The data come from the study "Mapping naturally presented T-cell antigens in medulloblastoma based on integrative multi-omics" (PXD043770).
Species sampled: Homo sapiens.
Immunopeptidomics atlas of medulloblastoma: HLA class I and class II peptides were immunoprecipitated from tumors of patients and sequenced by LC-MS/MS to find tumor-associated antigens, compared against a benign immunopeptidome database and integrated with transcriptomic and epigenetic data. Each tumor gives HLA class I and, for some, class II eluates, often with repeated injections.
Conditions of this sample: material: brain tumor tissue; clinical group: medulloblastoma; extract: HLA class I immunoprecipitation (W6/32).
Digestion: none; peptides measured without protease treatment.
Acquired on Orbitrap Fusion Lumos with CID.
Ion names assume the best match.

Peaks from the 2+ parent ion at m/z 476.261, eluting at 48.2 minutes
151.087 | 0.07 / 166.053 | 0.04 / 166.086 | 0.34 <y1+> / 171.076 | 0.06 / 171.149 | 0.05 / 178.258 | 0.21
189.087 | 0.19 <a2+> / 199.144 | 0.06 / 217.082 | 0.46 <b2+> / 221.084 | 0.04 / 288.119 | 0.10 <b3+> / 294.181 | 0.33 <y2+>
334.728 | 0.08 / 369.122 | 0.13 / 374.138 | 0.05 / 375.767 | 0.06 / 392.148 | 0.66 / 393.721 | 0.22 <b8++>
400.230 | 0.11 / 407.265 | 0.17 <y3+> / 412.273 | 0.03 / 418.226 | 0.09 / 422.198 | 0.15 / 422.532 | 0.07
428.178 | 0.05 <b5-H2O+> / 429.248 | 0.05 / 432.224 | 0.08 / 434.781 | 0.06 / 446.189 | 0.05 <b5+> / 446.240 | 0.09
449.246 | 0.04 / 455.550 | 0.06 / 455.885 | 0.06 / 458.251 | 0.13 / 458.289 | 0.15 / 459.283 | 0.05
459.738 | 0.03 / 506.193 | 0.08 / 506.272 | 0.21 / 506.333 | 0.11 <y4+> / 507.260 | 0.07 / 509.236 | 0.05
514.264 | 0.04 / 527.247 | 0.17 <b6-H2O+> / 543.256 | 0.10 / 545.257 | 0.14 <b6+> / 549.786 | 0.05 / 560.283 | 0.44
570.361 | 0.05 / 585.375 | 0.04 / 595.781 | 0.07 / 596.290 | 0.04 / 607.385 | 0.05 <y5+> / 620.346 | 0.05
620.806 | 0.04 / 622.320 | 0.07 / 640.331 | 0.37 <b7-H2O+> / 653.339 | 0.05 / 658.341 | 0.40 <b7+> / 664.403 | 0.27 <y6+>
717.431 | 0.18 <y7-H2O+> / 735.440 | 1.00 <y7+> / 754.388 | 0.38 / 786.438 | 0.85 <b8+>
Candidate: SEAGTVLKF
Reliability: 90%
Not ruled out: TDAKELKF (5%)
Mods: none
Molecular formula: C43H70N10O14
Theoretical neutral mass: 950.5073 Da
Intensity explained: 54%
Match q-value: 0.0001
Protein: Semaphorin-6B (SEMA6B, Q9H3T3)
Organism: Homo sapiens